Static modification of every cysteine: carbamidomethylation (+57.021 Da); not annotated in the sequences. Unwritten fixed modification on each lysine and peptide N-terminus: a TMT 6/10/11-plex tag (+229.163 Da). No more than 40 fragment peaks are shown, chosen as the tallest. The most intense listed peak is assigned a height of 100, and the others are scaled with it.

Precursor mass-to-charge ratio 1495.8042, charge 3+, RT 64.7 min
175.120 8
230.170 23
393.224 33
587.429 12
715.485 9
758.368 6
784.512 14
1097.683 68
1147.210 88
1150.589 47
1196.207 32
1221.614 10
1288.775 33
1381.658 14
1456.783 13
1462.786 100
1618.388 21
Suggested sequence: KQS[+79.9663]LGELIGTLNAAKVPADTEVVCAPPTAYIDFAR at M+2
Chance of being right: 0.85
Alternative assignments: KQSLGELIGT[+79.9663]LNAAKVPADTEVVCAPPTAYIDFAR at M+2 - 0.05
Monoisotopic mass: 4482.3842 Da | Intensity explained: 74% | Bond coverage: 8 of 34 | Order taken from the database: S3-V16, P17-V23, P26-D32, F33-A34
Annotated peaks for the leading candidate: b16-H3PO4²⁺ (1147.210) | b15-H3PO4²⁺ (1097.683) | y10 (1150.589) | b19-H3PO4²⁺ (1288.775) | y3 (393.224) | b16²⁺ (1196.207) | whole tag (230.170) | b3-H3PO4 (784.512) | y12 (1381.658) | b1 (587.429) | y11 (1221.614) | b2 (715.485) | y1 (175.120)

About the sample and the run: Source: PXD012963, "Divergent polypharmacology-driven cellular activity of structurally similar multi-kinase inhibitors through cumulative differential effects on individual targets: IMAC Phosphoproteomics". Biological source: Homo sapiens. The study compares two structurally related multi-kinase inhibitors, foretinib and cabozantinib, in lung cancer cells to explain their different anticancer activity. This dataset holds IMAC phosphoproteomics of H1155 cells treated with either drug or DMSO in duplicate, with all six samples combined in one TMT 6-plex pool and split into fractions. Conditions of this sample: strain: NCI-H1155; material: cells; health: lung cancer cell line; dose: 1 µM; time: 3 h; extract: IMAC phosphopeptide enrichment; tmt channels: DMSO vehicle, foretinib, cabozantinib (duplicates each). Peptides were generated by digestion with trypsin. Instrument = Q Exactive.